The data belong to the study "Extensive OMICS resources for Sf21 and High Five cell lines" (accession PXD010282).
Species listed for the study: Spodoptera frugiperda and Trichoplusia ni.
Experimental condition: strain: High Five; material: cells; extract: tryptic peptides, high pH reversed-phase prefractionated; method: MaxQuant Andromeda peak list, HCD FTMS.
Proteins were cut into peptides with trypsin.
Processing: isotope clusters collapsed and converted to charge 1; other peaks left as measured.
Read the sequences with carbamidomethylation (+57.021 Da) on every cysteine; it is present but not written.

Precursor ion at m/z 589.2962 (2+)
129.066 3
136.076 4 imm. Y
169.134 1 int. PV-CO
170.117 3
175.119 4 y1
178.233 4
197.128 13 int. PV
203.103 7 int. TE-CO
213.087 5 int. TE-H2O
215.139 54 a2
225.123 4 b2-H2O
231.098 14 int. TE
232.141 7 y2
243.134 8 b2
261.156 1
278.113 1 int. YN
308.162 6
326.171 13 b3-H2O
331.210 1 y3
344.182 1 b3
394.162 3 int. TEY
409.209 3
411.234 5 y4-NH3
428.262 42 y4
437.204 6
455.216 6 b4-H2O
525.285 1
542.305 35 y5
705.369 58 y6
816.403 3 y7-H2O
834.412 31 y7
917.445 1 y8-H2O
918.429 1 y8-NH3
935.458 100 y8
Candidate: EITEYNPVGR, probability 0.99
Backbone bonds with an ion: 8 of 9 | Neutral mass: 1176.578 Da